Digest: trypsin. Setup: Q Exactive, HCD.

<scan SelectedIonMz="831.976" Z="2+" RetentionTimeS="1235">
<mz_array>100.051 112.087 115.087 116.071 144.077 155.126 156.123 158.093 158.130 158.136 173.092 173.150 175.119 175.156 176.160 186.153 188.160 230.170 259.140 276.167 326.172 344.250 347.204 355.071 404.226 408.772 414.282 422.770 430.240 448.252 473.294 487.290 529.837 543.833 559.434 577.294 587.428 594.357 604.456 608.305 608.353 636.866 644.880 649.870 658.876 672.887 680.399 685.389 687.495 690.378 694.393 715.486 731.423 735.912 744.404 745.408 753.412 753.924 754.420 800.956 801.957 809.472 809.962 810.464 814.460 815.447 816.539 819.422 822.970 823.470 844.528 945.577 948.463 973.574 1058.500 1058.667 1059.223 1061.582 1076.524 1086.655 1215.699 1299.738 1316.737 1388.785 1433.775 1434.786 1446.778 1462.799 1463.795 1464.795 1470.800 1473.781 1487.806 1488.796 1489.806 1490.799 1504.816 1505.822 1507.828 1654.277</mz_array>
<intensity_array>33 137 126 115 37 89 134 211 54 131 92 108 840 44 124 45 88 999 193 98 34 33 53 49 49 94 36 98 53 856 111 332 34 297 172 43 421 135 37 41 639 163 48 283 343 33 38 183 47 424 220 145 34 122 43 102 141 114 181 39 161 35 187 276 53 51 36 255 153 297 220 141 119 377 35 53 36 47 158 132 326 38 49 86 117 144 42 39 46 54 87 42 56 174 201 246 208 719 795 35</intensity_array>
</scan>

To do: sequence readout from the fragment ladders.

With a charge of 2+, the precursor at m/z 831.976 amounts to 1661.937 Da as a neutral molecule.

y ions read from the C-terminal end; the starting point is water plus a proton (19.018):
y1 175.119: +156.101 = R
y2 276.167: +101.048 = T
y3 347.204: +71.037 = A
y4 448.252: +101.048 = T
y5 577.294: +129.042 = E
y6 690.378: +113.084 = L/I
y7 819.422: +129.044 = E
y8 948.463: +129.041 = E
y9 1076.524: +128.061 = Q
From the last y ion up to MH+: 586.42 = K(+229.16) with the terminal +229.16

With a proton (1.007) as the starting point, the b ladder from the N-terminus reads:
b1 587.428: +586.421 = K(+229.16) with the terminal +229.16
b2 715.486: +128.058 = Q
b3 844.528: +129.042 = E
b4 973.574: +129.046 = E
b5 1086.655: +113.081 = L/I
b6 1215.699: +129.044 = E
b7 1316.737: +101.038 = T
Beyond the last b ion, up to the whole peptide (MH+, less water): 328.20 = an open gap

The matched peptide is [TMT6plex]-K[TMT6plex]QEELETATR, calculated mass 1661.935 Da. Note that the steps do not separate L from I.

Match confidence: secure, 99%
Peak identities: 230.170 (tag ion) | 448.252 (y4) | 175.119 (y1) | 608.353 (b6 2+) | 690.378 (y6) | 587.428 (b1) | 973.574 (b4) | 658.876 (b7 2+) | 1215.699 (b6) | 823.470 (prec-H2O 2+ M+1) | 543.833 (b5 2+) | 649.870 (b7-H2O 2+) | 819.422 (y7) | 844.528 (b3) | 694.393 (b8 2+) | 158.093 (y1-NH3) | 259.140 (y2-NH3) | 685.389 (b8-H2O 2+) | 559.434 (a1) | 1076.524 (y9) | 822.970 (prec-H2O 2+) | 715.486 (b2) | 945.577 (a4) | 112.087 (imm R-NH3) | 1086.655 (b5) | 735.912 (b9-H2O 2+) | 948.463 (y8) | 276.167 (y2) | 173.092 (TA internal) | 430.240 (y4-H2O) | 1058.667 (a5) | 347.204 (y3) | 1316.737 (b7) | 687.495 (a2) | 577.294 (y5) | 816.539 (a3)